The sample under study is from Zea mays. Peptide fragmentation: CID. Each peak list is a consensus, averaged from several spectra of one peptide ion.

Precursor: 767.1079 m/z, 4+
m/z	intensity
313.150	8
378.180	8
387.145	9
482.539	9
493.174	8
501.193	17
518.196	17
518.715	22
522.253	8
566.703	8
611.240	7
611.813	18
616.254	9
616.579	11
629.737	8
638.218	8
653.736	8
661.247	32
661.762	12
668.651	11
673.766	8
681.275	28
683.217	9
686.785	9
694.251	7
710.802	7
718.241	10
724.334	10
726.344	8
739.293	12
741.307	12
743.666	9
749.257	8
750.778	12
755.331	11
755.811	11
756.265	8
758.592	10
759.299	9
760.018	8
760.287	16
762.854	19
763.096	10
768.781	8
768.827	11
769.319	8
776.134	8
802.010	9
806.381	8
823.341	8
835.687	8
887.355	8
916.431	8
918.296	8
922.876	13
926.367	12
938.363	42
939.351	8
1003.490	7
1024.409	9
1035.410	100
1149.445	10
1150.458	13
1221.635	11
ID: [+42.0106]-MFGHHHHHGHGGHHQAPPPHEQTLFR
Chance of being right: 60%
Other possibilities: anything else (40%)
Peak identities: 762.85 precursor-NH3++++, 763.10 precursor-NH3++++ M+1, 823.34 b14++, 887.36 b15++, 922.88 b16++, 926.37 b7+, 1221.64 y10+